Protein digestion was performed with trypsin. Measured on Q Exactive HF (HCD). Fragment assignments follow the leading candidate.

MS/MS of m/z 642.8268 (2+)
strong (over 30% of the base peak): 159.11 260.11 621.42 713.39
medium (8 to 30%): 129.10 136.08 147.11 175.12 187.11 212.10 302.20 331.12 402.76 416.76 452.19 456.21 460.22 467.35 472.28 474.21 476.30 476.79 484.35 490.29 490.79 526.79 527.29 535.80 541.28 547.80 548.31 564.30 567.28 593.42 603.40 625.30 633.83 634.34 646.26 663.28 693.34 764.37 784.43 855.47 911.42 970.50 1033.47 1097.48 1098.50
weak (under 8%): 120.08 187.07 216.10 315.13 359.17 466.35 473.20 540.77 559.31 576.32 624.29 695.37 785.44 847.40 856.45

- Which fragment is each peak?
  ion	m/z
y1	147.11
y4	472.28
y5	559.31
y7	713.39
y8	784.43
y9	855.47
y10	970.50
b2	187.11
y7-H2O	695.37
y11-H2O++	540.77
a2	159.11
p-H2O++	633.83
int QDA	315.13
int PGSPLD	567.28
p-H2O++ iso1	634.34

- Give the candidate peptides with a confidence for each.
  * VSQDAAPGSPLDK (0.99)

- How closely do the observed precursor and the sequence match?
  The m/z should be 642.8251 in theory, so the error is +2.6 ppm.

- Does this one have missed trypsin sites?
  No missed sites.